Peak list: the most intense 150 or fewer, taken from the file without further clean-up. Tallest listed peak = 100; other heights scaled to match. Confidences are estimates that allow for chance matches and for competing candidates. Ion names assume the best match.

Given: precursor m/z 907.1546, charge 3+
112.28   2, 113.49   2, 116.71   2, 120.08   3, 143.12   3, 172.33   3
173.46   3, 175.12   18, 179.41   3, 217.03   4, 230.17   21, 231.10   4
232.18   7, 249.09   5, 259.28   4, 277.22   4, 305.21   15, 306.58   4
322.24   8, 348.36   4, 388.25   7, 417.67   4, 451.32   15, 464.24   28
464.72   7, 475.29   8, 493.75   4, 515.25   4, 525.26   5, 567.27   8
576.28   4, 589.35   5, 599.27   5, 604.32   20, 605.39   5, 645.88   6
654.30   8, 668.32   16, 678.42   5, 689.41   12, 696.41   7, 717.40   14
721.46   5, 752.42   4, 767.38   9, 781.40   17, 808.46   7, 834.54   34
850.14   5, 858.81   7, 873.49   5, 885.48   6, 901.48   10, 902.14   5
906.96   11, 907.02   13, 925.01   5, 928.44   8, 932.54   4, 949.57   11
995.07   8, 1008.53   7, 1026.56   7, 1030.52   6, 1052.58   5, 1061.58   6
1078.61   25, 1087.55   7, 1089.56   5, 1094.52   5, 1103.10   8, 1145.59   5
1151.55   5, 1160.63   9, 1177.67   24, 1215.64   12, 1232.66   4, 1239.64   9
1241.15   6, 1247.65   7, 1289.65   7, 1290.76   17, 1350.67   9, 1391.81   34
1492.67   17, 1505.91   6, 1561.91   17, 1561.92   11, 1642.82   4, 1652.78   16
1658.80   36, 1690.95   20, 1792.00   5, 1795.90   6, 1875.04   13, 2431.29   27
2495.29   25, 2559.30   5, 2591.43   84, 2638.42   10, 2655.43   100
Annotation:
175.12  y1 +R
721.46  y3 +NK(tmtpro)
834.54  y4 +I
949.57  y5 +D
475.29  y5^2
1078.61  y6 +E
1177.67  y7 +V
589.35  y7^2
1290.76  y8 +I
645.88  y8^2
1391.81  y9 +T
696.41  y9^2
1561.92  y11 +GI
1690.95  y12 +E
1792.00  y13 +T
1026.56  y15^2 +IM(ox)
668.32  b3 +(tmtpro)-M(ox)TD
781.40  b4 +I
928.44  b5 +M(ox)
932.54  y5-17
1061.58  y6-17
1875.04  y14-64
604.32  b3-64
717.40  b4-64
1094.52  b7-64
1151.55  b8-64
901.48  precursor-17^3
305.21  tag ion
Peptide matches:
- (tmtpro)-M(ox)TDIM(ox)TEGITIVEDINK(tmtpro)R: 99%
Molecular formula: C103[13C]14H201N25[15N]4O39S2 | Error: -0.3 ppm | Bonds covered: 13 of 17 | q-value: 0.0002 | From protein: Syntaxin-binding protein 1 (Stxbp1, O08599) | Taxon: Mus musculus | Measured neutral mass: 2718.442 Da

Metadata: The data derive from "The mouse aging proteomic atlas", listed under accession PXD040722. Organism(s): Mus musculus. The sample: strain: C57BL/6J; genotype: wild type; mixed in run: ages 6, 15, 24 and 30 months. The peptides result from digestion with trypsin. Instrument of acquisition: Orbitrap Fusion Lumos.